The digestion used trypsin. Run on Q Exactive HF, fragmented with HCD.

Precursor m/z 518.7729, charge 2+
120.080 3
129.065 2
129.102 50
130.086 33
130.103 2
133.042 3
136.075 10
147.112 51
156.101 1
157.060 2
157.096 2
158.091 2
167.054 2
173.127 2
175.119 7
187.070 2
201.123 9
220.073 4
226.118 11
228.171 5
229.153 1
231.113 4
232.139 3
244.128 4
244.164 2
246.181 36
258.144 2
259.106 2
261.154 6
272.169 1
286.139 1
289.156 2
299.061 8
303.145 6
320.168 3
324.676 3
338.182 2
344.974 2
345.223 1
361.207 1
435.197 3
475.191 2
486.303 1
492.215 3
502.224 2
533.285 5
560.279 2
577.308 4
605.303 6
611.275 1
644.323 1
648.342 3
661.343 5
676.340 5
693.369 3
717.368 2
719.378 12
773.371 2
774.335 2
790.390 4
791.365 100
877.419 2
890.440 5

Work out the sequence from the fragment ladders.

The precursor ion at m/z 518.7729 carries charge 2+, so its neutral mass is 1035.531 Da.

y-ion series, C-terminus onward, starting at 19.018 (water plus a proton):
y1 147.112: +128.094 = K
y2 246.181: +99.069 = V
y3 361.207: +115.026 = D
What is left from the last y ion to MH+: 675.33 = residues not identified by this step

In the b series, reading runs from the N-terminus and begins at a proton (1.007):
b2 320.168: +319.161 = maybe R + Y; order not shown
b3 435.197: +115.029 = D
b4 492.215: +57.018 = G
b5 605.303: +113.088 = L/I
b6 676.340: +71.037 = A
b7 791.365: +115.025 = D
b8 890.440: +99.075 = V
Delta (MH+ - H2O - last b): 128.09 = K

Combined: [319.161]DGLADVK. These steps give only the mass of each gap. Mass does not tell L from I, so L stands for either.

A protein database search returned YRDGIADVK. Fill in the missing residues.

The gap of 319.161 is YR, calculated 319.164.
Its calculated mass is 1035.535 Da, and the precursor gives 1035.531.

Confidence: confident
Fragment matches:
m/z 129.102: y(1)-H2O
m/z 130.086: y(1)-NH3
m/z 136.075: Y immonium
m/z 147.112: y(1)
m/z 187.070: internal AD
m/z 228.171: y(2)-H2O
m/z 229.153: y(2)-NH3
m/z 246.181: y(2)
m/z 286.139: internal DGI
m/z 303.145: b(2)-NH3
m/z 320.168: b(2)
m/z 361.207: y(3)
m/z 435.197: b(3)
m/z 475.191: b(4)-NH3
m/z 492.215: b(4)
m/z 577.308: a(5)
m/z 605.303: b(5)
m/z 648.342: a(6)
m/z 676.340: b(6)
m/z 774.335: b(7)-NH3
m/z 791.365: b(7)
m/z 890.440: b(8)